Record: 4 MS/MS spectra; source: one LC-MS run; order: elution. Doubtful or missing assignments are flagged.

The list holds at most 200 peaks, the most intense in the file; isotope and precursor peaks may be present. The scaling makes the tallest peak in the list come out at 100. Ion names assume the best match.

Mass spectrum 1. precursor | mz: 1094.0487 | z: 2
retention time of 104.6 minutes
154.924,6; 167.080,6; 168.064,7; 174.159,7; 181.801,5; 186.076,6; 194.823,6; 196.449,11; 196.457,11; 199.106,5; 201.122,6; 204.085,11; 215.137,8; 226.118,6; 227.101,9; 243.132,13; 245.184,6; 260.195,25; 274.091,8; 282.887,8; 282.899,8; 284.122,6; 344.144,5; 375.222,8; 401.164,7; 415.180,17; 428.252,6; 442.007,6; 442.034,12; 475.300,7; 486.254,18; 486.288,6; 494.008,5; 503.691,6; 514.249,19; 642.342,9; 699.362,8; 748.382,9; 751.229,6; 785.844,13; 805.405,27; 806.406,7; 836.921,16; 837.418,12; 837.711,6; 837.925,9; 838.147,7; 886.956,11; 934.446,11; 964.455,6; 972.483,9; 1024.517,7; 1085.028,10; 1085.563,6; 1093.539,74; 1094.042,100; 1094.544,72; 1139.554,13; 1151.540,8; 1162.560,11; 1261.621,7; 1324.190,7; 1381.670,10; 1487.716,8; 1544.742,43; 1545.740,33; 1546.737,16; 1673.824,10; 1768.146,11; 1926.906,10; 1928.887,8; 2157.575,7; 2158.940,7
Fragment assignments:
y2 +IK 260.195
y3 +D 375.222
y6 +PEF 748.382
y7 +G 805.405
y8 +E 934.446
y10 +DI 1162.560
y11 +V 1261.621
y13 +PE 1487.716
y14 +G 1544.742
y15^2 +K 836.921
y18^2 +GDV 972.483
b2 +IE 243.132
b4 +GD 415.180
b5 +V 514.249
b6 +K 642.342
b7 +G 699.362
b10 +PEV 1024.517
b11 +D 1139.554
b13 +IE 1381.670
b18 1926.906
a2 215.137
a5 486.254
parent-NH3^2 1085.028
parent^2 1093.539
int PE-CO 199.106
int PE 227.101
int GPE 284.122
int EVD 344.144
int EGDV 401.164
y7 iso1 806.406
y15^2 iso1 837.418
y15^2 iso2 837.925
parent^2 iso1 1094.042
parent^2 iso2 1094.544
y14 iso1 1545.740
y14 iso2 1546.737
Candidate peptides:
1. IEGDVKGPEVDIEGPEFDIK via the M+1 peak (99%)
Share of listed intensity explained: 71%
Organism: Sparus aurata

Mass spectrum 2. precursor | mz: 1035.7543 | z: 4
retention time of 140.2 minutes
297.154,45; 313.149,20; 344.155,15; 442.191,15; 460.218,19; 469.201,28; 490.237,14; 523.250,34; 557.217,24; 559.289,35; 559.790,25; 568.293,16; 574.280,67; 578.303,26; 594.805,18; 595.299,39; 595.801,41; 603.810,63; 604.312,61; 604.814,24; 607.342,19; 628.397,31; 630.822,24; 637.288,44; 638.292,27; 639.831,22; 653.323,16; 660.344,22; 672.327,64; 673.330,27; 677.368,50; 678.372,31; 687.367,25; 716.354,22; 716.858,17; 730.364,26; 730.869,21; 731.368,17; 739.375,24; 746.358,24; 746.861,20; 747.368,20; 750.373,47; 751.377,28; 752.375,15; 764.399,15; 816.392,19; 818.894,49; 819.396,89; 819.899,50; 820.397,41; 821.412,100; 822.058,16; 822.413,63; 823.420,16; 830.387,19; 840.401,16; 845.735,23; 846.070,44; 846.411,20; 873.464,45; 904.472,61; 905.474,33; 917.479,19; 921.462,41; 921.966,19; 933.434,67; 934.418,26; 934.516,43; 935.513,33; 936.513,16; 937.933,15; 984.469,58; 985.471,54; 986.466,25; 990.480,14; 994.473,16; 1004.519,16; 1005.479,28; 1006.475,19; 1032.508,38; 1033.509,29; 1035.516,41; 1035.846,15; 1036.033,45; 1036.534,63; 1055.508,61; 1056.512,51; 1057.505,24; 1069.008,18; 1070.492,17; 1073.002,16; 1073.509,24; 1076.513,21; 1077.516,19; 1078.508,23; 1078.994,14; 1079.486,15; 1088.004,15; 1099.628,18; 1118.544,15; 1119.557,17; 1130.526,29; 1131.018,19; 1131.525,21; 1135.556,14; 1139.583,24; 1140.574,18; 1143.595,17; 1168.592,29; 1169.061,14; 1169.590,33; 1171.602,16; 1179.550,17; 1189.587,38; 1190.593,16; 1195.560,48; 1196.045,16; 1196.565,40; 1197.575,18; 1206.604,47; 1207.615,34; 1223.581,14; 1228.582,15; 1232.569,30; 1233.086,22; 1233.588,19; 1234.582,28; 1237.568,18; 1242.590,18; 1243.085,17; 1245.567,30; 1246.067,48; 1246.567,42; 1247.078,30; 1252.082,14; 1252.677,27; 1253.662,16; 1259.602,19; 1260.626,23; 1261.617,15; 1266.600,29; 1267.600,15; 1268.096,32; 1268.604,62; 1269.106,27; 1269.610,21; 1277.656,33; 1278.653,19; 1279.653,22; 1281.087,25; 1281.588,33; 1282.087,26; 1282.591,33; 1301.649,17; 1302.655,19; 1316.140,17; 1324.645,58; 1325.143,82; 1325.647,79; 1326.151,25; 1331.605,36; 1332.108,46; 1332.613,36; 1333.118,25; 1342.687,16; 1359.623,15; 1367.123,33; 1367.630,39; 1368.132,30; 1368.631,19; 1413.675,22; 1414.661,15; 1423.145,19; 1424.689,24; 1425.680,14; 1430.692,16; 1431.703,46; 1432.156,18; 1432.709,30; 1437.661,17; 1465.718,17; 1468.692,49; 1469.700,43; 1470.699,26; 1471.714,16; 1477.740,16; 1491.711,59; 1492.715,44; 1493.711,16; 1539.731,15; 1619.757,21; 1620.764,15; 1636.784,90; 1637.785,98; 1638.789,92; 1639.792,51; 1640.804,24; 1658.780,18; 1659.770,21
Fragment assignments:
y6 672.327
y7 +F 819.396
y8 +N 933.434
y9 +V 1032.508
y10 +Y 1195.560
y11 +A 1266.600
y13 +PQ 1491.711
y13^2 746.358
b18^2 1069.008
b21^3 +QAQ 822.058
b22^2 +A 1268.096
b22^3 845.735
b23^2 +L 1324.645
b21-H2O^2 1223.581
b22-NH3^2 1259.602
b23-NH3^2 1316.140
int PQA 297.154
int PQAY 460.218
int PQAYVN 673.330
y13^2 iso1 746.861
y13^2 iso2 747.368
y7 iso1 820.397
b22^3 iso1 846.070
b22^3 iso2 846.411
y9 iso1 1033.509
y10 iso1 1196.565
y10 iso2 1197.575
y11 iso1 1267.600
b22^2 iso1 1268.604
b22^2 iso2 1269.106
b22^2 iso3 1269.610
b23^2 iso1 1325.143
b23^2 iso2 1325.647
b23^2 iso3 1326.151
y13 iso1 1492.715
y13 iso2 1493.711
Candidate peptides:
1. EIEEEIQSHHPLIDSLHEQAQALPQAYVNFPEVDGR via the M+1 peak (60%)
2. EIEEEIQSHHPLIDSLHEQAQ[+0.9840]ALPQAYVNFPEVDGR (15%)
3. EIEEEIQSHHPLIDSLHEQ[+0.9840]AQALPQAYVNFPEVDGR (10%)
Organism: Sparus aurata

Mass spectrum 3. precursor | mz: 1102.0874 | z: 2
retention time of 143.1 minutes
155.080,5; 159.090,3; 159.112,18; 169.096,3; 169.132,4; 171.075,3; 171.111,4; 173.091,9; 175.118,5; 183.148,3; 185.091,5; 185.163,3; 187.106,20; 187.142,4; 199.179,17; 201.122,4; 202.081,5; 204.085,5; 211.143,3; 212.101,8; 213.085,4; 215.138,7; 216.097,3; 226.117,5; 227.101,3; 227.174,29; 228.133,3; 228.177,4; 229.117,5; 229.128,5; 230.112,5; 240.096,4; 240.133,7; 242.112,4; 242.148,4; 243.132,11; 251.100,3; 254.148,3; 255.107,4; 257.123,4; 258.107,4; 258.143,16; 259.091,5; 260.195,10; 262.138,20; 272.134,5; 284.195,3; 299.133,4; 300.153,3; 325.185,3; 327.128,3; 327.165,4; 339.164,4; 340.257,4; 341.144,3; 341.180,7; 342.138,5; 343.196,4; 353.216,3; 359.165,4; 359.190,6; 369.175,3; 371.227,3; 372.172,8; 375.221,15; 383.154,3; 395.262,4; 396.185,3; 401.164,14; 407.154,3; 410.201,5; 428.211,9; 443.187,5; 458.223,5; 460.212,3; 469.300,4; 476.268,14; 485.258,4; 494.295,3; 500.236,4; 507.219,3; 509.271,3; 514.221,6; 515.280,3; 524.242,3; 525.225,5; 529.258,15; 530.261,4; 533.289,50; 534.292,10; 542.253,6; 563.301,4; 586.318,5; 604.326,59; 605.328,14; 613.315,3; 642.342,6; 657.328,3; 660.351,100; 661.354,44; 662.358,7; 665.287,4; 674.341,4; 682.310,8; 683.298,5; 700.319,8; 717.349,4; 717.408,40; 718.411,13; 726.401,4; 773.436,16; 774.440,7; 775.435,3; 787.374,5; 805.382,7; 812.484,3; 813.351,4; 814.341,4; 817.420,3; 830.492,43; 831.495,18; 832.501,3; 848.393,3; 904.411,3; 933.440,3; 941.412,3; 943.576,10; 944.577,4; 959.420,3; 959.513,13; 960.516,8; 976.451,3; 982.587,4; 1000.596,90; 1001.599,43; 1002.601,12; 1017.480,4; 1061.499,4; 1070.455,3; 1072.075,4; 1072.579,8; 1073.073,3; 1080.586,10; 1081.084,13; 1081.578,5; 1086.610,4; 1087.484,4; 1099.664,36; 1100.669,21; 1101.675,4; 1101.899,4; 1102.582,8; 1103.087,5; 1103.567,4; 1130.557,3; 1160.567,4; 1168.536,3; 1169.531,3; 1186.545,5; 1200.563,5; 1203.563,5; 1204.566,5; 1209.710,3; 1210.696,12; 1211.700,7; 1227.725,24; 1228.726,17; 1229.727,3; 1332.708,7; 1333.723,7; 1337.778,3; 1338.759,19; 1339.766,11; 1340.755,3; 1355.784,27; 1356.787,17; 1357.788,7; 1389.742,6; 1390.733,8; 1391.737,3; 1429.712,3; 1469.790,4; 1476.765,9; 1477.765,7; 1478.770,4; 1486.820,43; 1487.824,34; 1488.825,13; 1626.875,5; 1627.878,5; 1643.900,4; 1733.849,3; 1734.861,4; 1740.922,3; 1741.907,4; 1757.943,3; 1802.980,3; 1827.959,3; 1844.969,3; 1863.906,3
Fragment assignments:
y2 +DK 262.138
y3 +L 375.221
y4 +T 476.268
y5 +G 533.289
y6 +A 604.326
y7 +L 717.408
y8 +L 830.492
y9 +I 943.576
y10 +G 1000.596
y11 +V 1099.664
y12 +Q 1227.725
y13 +Q 1355.784
y14 +M 1486.820
y15 +R[+0.9840] 1643.900
y16 +N 1757.943
y17 +S 1844.969
b2 +SV 187.106
b3 +A 258.143
b4 +T 359.190
b7 +SNR[+0.9840] 717.349
b8 +M 848.393
b9 +Q 976.451
b11 +QV 1203.563
y5-H2O 515.280
y6-H2O 586.318
y8-H2O 812.484
y10-H2O 982.587
y12-H2O 1209.710
y12-NH3 1210.696
y13-H2O 1337.778
y13-NH3 1338.759
y14-NH3 1469.790
y15-NH3 1626.875
y16-NH3 1740.922
y17-NH3 1827.959
b2-H2O 169.096
b3-H2O 240.133
b4-H2O 341.180
b5-H2O 428.211
b6-H2O 542.253
b7-NH3 700.319
b9-NH3 959.420
b10-NH3 1087.484
b11-NH3 1186.545
a2 159.112
int AT-H2O 155.080
int VA 171.111
int AT 173.091
int TL-CO 187.142
int IL-CO 199.179
int LD-CO 201.122
int SN 202.081
int AGT-H2O 212.101
int TL 215.138
int IL 227.174
int QV 228.133
int LD 229.117
int QQ-CO 229.128
int AGT 230.112
int LAG 242.148
int QQ 257.123
int NR[+0.9840] 272.134
int GIL 284.195
int ILL 340.257
int LAGT 343.196
int SNR[+0.9840] 359.165
int TSNR[+0.9840] 460.212
int IL iso1 228.177
y5 iso1 534.292
y6 iso1 605.328
y7 iso1 718.411
y8 iso1 831.495
y8 iso2 832.501
y9 iso1 944.577
y10 iso1 1001.599
y10 iso2 1002.601
y11 iso1 1100.669
y11 iso2 1101.675
b11 iso1 1204.566
y12-NH3 iso1 1211.700
y12 iso1 1228.726
y12 iso2 1229.727
y13-NH3 iso1 1339.766
y13 iso1 1356.787
y13 iso2 1357.788
y14 iso1 1487.824
y14 iso2 1488.825
y15-NH3 iso1 1627.878
Candidate peptides:
1. SVATSNR[+0.9840]MQQVGILLAGTLDK (90%)
Share of listed intensity explained: 61%
Organism: Sparus aurata

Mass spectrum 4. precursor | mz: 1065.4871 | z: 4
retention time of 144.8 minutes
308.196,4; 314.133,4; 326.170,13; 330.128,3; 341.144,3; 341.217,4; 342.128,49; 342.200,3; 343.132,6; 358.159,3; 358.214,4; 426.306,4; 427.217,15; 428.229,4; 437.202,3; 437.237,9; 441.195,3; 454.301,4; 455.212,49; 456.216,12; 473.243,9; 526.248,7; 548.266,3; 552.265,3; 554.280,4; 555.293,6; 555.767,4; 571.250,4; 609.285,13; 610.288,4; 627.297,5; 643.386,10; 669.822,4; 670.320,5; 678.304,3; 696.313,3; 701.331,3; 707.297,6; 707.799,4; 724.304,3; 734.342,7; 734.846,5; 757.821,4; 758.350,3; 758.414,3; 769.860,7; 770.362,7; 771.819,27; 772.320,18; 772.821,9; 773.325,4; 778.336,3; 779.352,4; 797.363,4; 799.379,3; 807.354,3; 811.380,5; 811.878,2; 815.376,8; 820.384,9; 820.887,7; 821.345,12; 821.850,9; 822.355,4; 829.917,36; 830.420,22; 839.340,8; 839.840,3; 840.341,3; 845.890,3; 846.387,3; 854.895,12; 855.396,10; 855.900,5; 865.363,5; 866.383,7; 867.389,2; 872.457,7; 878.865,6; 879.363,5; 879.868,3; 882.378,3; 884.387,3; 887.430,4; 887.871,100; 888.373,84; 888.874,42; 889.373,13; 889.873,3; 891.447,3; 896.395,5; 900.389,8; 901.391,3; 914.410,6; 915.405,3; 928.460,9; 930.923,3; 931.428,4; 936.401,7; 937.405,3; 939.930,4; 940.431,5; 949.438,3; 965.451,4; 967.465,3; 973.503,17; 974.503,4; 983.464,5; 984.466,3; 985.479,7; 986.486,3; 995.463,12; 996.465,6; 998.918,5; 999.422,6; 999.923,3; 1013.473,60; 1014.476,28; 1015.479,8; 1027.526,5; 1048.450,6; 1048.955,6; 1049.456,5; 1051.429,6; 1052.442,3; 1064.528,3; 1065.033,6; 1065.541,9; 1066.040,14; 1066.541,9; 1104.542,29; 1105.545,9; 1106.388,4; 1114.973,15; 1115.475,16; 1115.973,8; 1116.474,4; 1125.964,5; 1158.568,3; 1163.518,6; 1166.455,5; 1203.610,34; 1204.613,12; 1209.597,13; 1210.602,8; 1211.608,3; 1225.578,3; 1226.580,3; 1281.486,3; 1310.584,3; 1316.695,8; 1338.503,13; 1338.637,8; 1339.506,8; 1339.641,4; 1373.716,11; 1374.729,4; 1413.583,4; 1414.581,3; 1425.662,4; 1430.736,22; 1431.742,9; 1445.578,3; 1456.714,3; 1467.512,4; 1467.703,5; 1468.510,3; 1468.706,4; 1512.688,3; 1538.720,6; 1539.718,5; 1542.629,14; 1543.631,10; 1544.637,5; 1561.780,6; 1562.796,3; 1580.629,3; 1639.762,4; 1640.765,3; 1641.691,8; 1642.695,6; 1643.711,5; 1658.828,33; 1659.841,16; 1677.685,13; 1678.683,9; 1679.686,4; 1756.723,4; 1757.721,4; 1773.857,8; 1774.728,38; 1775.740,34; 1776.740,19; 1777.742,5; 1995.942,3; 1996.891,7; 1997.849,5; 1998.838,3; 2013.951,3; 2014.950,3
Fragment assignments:
y6 778.336
y7 +S 865.363
y8 +A 936.401
y9 +D 1051.429
y10 +D 1166.455
y11 +D 1281.486
y12 +G 1338.503
y14 +LE 1580.629
y15 +P 1677.685
y15^2 839.340
y16 +P 1774.728
y16^2 887.871
b4 341.217
b5 +I 454.301
b8 +DDD 799.379
b9 +D 914.410
b10 +V 1013.473
b12 +PV 1209.597
b13 +E 1338.637
b15 +EA 1538.720
b16 +T 1639.762
b20 2013.951
y16-H2O 1756.723
y16-H2O^2 878.865
b9-H2O 896.395
b10-H2O 995.463
b20-H2O 1995.942
a5 426.306
a10 985.479
int IPP 308.196
int PVE 326.170
int DDV 330.128
int VEE 358.159
int EIPP 437.237
int PVEE 455.212
int PVEEA 526.248
int PPLEGD 609.285
int PVEEAT 627.297
int PVEE iso1 456.216
int PPLEGD iso1 610.288
y15^2 iso1 839.840
y15^2 iso2 840.341
y16-H2O^2 iso1 879.363
y16-H2O^2 iso2 879.868
y16^2 iso1 888.373
y16^2 iso2 888.874
y16^2 iso3 889.373
y8 iso1 937.405
a10 iso1 986.486
b10-H2O iso1 996.465
b10 iso1 1014.476
b10 iso2 1015.479
y9 iso1 1052.442
b12 iso1 1210.602
b12 iso2 1211.608
y12 iso1 1339.506
b13 iso1 1339.641
b15 iso1 1539.718
b16 iso1 1640.765
y15 iso1 1678.683
y15 iso2 1679.686
y16-H2O iso1 1757.721
y16 iso1 1775.740
y16 iso2 1776.740
y16 iso3 1777.742
b20 iso1 2014.950
Candidate peptides:
1. LGLGIDDDDVPVEEATSTSVP[+15.9949]DEIPPLEGDDDASRMEEVD via the M+1 peak (90%)
Share of listed intensity explained: 45%

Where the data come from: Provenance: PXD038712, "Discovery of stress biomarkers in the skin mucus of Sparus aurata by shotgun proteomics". Sampled organism(s): Sparus aurata. Sample details: material: skin mucus; treatment: hypoxia. Protease for the digest: trypsin. The instrument in this experiment was Q Exactive.